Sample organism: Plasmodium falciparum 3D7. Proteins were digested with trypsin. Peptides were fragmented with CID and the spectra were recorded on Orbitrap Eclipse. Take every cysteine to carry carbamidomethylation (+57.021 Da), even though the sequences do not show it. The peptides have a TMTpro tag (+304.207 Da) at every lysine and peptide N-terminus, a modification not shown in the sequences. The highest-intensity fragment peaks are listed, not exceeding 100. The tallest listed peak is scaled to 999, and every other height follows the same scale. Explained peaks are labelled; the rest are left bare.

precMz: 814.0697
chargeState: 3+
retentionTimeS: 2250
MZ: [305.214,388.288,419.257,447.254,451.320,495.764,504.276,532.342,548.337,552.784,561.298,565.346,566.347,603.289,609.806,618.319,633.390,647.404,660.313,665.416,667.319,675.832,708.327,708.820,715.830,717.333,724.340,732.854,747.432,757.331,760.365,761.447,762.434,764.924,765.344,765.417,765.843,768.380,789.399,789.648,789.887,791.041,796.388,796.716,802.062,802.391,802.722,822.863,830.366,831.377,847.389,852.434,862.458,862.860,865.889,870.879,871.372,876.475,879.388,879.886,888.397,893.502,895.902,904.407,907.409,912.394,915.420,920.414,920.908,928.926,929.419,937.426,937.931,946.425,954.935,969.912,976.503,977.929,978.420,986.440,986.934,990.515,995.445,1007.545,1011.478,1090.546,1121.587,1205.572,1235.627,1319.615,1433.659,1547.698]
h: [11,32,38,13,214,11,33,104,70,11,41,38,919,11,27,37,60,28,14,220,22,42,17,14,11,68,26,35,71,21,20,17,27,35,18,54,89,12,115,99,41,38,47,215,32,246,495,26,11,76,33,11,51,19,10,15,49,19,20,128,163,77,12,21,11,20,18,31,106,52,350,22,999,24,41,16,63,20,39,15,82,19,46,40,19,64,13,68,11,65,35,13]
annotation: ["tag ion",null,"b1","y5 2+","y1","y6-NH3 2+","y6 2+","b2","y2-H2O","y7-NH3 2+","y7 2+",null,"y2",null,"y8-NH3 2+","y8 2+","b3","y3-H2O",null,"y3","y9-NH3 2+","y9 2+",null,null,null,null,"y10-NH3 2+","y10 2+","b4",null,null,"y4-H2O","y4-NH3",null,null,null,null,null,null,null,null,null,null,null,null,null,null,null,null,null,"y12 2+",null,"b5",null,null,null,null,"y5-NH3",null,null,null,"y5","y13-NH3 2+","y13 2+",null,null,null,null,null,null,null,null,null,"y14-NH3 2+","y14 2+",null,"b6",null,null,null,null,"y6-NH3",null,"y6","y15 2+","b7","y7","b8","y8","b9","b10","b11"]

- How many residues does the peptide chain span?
  The peptide is 16 residues long.

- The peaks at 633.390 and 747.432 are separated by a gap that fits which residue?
  Observed 114.042, residue mass 114.043, matched to asparagine (N).

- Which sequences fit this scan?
  NITNDNNDNNNNNVDK [very high]

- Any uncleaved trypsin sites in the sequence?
  No.

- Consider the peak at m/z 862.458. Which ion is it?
  The ion at m/z 862.458 is b5, corresponding to the first 5 residues (NITND), charge 1+.